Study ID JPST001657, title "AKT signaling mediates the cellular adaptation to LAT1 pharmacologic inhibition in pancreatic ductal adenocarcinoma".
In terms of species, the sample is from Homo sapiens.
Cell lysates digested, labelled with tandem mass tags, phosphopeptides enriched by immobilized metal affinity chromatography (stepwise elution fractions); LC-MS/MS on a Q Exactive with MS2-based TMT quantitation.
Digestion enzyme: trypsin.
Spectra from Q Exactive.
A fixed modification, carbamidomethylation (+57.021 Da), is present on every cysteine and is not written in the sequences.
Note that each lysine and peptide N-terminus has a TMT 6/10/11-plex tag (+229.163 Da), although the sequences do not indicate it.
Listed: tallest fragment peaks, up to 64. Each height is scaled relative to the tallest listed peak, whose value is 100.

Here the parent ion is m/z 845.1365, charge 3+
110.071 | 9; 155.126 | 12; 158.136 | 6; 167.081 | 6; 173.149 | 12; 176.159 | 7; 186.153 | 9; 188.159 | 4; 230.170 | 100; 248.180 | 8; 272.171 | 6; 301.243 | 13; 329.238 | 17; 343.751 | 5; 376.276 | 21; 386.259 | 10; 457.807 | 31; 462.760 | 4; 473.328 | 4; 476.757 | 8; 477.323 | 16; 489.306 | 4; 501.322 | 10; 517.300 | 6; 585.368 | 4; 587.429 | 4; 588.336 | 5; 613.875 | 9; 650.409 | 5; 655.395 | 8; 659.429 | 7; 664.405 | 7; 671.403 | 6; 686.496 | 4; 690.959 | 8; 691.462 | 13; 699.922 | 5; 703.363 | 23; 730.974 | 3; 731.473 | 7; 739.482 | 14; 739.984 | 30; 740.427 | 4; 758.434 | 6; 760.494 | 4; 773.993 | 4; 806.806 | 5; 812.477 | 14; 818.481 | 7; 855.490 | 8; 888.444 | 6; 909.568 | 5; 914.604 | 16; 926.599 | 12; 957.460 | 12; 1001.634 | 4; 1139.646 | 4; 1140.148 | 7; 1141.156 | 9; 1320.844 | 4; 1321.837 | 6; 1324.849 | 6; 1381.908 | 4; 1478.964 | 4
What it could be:
  VKLDSPAGTALS(+79.97)PSGHTK | 98%
Theoretical neutral mass: 2532.3921 Da
Precursor mass error: -1.8 ppm
Cleavages seen: 13 of 17
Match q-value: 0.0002
From protein: Pyrroline-5-carboxylate reductase 1, mitochondrial (PYCR1, P32322)
Protein's organism: Homo sapiens
Neutral mass: 2532.388 Da
Residues the ladder does not order: L3-D4, P6-A7, L11-S12, G15-H16
Explained peaks:
- 376.28: y1
- 477.32: y2
- 671.40: y4
- 758.43: y5
- 855.49: y6
- 329.24: b1
- 686.50: b2
- 343.75: b2++
- 914.60: b4
- 457.81: b4++
- 1001.63: b5
- 501.32: b5++
- 585.37: b7++
- 613.88: b8++
- 664.41: b9++
- 699.92: b10++
- 740.43: y5-H2O
- 462.76: y7-H3PO4++
- 655.40: b9-H2O++
- 301.24: a1
- 812.48: parent-H3PO4+++
- 110.07: Imm-H
- 230.17: cleaved tag